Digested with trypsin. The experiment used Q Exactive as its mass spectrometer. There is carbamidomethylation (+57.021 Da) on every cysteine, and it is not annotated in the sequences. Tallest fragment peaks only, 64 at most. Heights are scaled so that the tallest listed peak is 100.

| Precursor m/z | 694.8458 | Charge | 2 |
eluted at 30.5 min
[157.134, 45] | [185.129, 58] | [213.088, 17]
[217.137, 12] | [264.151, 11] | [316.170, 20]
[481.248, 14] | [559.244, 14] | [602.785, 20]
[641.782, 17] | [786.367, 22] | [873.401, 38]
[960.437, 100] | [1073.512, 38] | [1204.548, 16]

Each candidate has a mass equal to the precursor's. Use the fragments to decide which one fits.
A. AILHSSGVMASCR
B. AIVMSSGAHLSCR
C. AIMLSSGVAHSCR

The answer is C, AIMLSSGVAHSCR. The matched b and y ions number 3 for A, 3 for B and 9 for C.

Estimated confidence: confident
Explained peaks: 157.134 is a2, 185.129 is b2, 316.170 is b3, 559.244 is y4, 602.785 is y11^2+, 786.367 is y7, 873.401 is y8, 960.437 is y9, 1073.512 is y10, 1204.548 is y11